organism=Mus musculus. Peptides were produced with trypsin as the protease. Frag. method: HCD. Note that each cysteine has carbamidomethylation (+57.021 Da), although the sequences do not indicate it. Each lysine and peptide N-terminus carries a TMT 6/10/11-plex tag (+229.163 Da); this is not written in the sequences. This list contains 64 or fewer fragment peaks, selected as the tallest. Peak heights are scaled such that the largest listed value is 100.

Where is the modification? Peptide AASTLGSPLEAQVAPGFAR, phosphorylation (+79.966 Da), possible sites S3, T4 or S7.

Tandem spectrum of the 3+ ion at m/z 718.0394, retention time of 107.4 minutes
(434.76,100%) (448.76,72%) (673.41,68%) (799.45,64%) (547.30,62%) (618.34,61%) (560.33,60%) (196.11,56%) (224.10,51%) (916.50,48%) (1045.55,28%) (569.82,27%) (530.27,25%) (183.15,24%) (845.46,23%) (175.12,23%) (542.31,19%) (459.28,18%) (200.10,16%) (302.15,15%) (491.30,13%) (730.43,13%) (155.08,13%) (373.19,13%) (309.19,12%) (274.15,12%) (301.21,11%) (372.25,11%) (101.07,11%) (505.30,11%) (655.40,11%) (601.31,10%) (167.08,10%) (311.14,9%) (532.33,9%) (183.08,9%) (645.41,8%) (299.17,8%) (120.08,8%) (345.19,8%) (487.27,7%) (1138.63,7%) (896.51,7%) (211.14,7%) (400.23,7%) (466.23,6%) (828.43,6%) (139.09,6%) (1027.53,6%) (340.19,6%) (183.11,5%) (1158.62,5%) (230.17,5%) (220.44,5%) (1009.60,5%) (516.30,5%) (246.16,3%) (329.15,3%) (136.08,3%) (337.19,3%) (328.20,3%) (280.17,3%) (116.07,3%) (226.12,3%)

The evidence from b4 at 560.33, b5 at 673.41 and b6 at 730.43 fits S7 and not T4. Putting the modification on S7 matches b3 at 459.28, b4 at 560.33 and b5 at 673.41; putting it on S3 does not. Answer: S7 (AASTLGS[+79.9663]PLEAQVAPGFAR).

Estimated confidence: 99%
Annotation: 673.41 (b5), 799.45 (b7-H3PO4), 547.30 (y5), 618.34 (y6), 560.33 (b4), 916.50 (y9), 1045.55 (y10), 530.27 (y5-NH3), 183.15 (internal PL-CO), 845.46 (y8), 175.12 (y1), 542.31 (b4-H2O), 459.28 (b3), 200.10 (internal AQ), 302.15 (internal PGF), 730.43 (b6), 155.08 (internal PG), 373.19 (internal APGF), 274.15 (y5++), 301.21 (b1), 372.25 (b2), 101.07 (Imm-Q), 655.40 (b5-H2O), 601.31 (y6-NH3), 311.14 (internal EAQ-H2O), 532.33 (a4), 645.41 (a5), 299.17 (internal AQV), 120.08 (Imm-F), 1138.63 (b10-H3PO4), 896.51 (b8-H3PO4), 211.14 (internal PL), 828.43 (y8-NH3), 1027.53 (y10-H2O), 340.19 (internal PLE), 1158.62 (y11), 230.17 (tag ion), 1009.60 (b9-H3PO4), 246.16 (y2), 329.15 (internal EAQ), 226.12 (internal APG)